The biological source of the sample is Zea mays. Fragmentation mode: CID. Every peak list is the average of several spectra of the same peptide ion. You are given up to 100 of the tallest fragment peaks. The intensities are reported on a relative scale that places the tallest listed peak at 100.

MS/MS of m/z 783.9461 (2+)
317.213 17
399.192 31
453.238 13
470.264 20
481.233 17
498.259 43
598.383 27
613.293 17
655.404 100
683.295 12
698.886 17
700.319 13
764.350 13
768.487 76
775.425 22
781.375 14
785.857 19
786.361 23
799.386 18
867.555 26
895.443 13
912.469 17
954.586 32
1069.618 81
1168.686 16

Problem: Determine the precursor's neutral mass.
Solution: 1565.878 Da, which is the difference m/z − 1.00728 multiplied by 2.

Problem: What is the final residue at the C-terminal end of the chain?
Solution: That is lysine (K).

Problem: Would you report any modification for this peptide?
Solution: Yes. Present: deamidation on N6.

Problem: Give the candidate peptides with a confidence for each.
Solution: AVNNVN[Deamidated]SVIGPALIGK
Probability: 99%

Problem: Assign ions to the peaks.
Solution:
y3: 317.213
y6: 598.383
y7: 655.404
y8: 768.487
y9: 867.555
y10: 954.586
y11: 1069.618
y12: 1168.686
y14^2+: 698.886
b4: 399.192
b5: 498.259
b6: 613.293
b7: 700.319
b8: 799.386
b9: 912.469
b5-NH3: 481.233
b7-NH3: 683.295
b8-H2O: 781.375
b9-NH3: 895.443
a5: 470.264
precursor-NH3^2+: 775.425

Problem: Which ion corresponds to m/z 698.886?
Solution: m/z 698.886 is labelled y14^2+, which refers to the last 14 residues (NNVNSVIGPALIGK), charge 2+.

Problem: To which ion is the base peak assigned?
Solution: The annotation at m/z 655.404 is y7, which stands for the last 7 residues (GPALIGK), charge 1+.